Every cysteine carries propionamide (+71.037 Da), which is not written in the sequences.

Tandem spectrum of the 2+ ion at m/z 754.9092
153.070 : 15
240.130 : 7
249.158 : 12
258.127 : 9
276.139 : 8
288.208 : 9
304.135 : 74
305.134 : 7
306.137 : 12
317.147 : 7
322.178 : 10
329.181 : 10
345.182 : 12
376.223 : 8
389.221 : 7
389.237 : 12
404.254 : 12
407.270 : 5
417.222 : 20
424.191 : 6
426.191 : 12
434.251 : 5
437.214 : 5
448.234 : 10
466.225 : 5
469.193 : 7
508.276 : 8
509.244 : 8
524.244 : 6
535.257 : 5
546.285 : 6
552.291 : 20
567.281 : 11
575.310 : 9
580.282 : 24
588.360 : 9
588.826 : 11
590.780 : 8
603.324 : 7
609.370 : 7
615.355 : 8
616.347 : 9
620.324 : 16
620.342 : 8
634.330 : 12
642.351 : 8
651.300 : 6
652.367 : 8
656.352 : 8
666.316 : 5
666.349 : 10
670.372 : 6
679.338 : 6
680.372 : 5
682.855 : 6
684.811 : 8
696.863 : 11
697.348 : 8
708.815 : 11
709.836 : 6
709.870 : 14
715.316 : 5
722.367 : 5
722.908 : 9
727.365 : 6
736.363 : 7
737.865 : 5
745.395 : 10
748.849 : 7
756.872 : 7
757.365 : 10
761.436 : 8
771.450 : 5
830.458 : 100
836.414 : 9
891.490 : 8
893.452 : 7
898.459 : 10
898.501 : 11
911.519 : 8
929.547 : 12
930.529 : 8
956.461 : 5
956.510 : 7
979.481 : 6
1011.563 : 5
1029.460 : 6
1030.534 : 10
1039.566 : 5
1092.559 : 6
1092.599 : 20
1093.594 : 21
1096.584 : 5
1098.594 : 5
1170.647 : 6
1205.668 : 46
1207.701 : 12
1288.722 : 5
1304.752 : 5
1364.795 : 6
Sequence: M(ox)GVIYVPLTDKEK (confidence 99%)
Modified residues: oxidation on M1
Chemical formula: C68H113N15O21S
Calculated monoisotopic mass: 1507.7956 Da
Bond coverage: 7 of 12
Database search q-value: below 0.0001
Protein's organism: Homo sapiens
Observed mass: 1507.804 Da
Ions assigned: 276.139 [a(3)+] | 304.135 [b(3)+] | 376.223 [VIY internal] | 389.221 [a(4)+] | 404.254 [y(3)+] | 417.222 [b(4)+] | 552.291 [a(5)+] | 580.282 [b(5)+] | 615.355 [b(6)-CH4SO+] | 620.324 [y(5)+] | 679.338 [b(6)+] | 722.908 [prec-CH4SO++] | 830.458 [y(7)+] | 911.519 [y(8)-H2O+] | 929.547 [y(8)+] | 1092.599 [y(9)+] | 1093.594 [y(9)+ isotope] | 1205.668 [y(10)+] | 1304.752 [y(11)+]

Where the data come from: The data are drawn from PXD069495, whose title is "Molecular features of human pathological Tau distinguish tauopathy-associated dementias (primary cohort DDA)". Sample source (organism): Homo sapiens. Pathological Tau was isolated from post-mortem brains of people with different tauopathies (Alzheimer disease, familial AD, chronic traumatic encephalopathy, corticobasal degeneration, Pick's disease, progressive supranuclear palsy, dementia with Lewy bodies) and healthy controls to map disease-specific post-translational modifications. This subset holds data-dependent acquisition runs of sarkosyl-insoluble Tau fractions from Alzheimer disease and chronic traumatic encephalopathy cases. Sample conditions: material: cerebral cortex; clinical group: chronic traumatic encephalopathy; extract: sarkosyl-insoluble fraction. Protease for the digest: trypsin. Data acquired on timsTOF Pro.